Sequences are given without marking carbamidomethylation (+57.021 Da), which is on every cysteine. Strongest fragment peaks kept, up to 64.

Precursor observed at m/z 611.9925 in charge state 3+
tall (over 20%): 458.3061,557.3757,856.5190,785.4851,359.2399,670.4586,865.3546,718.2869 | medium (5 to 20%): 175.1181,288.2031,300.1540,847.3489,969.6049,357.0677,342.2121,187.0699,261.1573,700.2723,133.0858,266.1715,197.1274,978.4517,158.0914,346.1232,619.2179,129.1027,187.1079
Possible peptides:
1. SGETEDVFIADLVVALR (0.99)
Modifications: none | Theoretical neutral mass: 1832.9520 Da | Precursor error: +2.0 ppm | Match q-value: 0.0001 | Protein: Enolase (ENO, A0A509AQ68) | Position in protein: 386-402 | Residues whose order the peaks leave open: S1-D6
Fragment matches: y(4) (458.31); y(5) (557.38); y(8) (856.52); y(7) (785.49); y(3) (359.24); y(6) (670.46); b(8) (865.35); b(7) (718.29); y(1) (175.12); y(2) (288.20); int IAD (300.15); b(8)-H2O (847.35); y(9) (969.60); y(3)-NH3 (342.21); int GE (187.07); int FI (261.16); b(7)-H2O (700.27); y(1)-NH3 (158.09); int TED (346.12); b(6) (619.22)

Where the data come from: Proteins were digested with trypsin. Acquired on Q Exactive Plus.